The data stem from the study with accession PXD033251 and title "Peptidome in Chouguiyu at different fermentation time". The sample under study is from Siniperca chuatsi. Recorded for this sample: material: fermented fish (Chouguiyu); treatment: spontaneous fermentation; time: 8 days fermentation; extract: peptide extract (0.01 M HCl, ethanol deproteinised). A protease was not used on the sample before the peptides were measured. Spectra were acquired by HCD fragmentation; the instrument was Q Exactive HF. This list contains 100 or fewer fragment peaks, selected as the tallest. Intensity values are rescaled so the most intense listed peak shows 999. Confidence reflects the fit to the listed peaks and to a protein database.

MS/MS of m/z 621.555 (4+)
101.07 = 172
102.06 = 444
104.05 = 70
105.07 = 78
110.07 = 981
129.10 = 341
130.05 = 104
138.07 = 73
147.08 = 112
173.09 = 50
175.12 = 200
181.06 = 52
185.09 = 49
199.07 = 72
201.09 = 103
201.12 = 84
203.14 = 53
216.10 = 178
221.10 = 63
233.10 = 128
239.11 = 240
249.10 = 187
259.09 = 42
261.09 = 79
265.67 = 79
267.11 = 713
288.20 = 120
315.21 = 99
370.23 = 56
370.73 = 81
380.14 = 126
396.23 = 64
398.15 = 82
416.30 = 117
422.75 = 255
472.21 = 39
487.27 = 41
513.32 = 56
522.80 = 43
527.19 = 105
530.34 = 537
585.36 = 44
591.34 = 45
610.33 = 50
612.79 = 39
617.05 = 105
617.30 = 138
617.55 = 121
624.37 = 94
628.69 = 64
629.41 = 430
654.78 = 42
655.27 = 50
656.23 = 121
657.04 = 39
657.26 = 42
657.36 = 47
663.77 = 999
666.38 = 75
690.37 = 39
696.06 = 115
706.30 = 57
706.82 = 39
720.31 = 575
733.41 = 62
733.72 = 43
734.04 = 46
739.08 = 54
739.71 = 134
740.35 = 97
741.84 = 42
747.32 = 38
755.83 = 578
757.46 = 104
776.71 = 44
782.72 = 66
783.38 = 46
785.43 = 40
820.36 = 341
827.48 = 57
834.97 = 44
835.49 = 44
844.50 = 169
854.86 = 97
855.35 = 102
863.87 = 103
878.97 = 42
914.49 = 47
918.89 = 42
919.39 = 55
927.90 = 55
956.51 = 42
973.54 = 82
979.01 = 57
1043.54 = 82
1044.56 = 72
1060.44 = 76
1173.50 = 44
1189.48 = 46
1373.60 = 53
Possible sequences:
1) HEMEEAQERADIAESQVNKLR: 99%
Modifications: none; Theoretical neutral mass: 2482.1870 Da; Share of listed intensity explained: 77%; Cleavages seen: 16 of 20; Measured neutral mass: 2482.191 Da
Identified fragments: 175.12: y(1); 288.20: y(2); 416.30: y(3); 530.34: y(4); 265.67: y(4)^2; 629.41: y(5); 315.21: y(5)^2; 757.46: y(6); 844.50: y(7); 422.75: y(7)^2; 973.54: y(8); 487.27: y(8)^2; 522.80: y(9)^2; 878.97: y(15)^2; 914.49: y(16)^2; 979.01: y(17)^2; 739.71: y(19)^3; 782.72: y(20)^3; 267.11: b(2); 398.15: b(3); 527.19: b(4); 656.23: b(5); 663.77: b(11)^2; 720.31: b(12)^2; 755.83: b(13)^2; 820.36: b(14)^2; 863.87: b(15)^2; 927.90: b(16)^2; 513.32: y(4)-NH3; 370.73: y(6)-NH3^2; 827.48: y(7)-NH3; 956.51: y(8)-NH3; 249.10: b(2)-H2O; 380.14: b(3)-H2O; 747.32: b(13)-NH3^2; 854.86: b(15)-H2O^2; 855.35: b(15)-NH3^2; 918.89: b(16)-H2O^2; 919.39: b(16)-NH3^2; 239.11: a(2); 617.05: precursor-H2O^4; 617.30: precursor-NH3^4; 173.09: internal EA-CO; 201.09: internal EA; 216.10: internal SQ; 233.10: internal EM-CO; 259.09: internal EE; 261.09: internal EM; 472.21: internal ERAD; 101.07: imm. Q; 102.06: imm. E; 104.05: imm. M; 110.07: imm. H; 617.55: precursor-NH3^4 iso1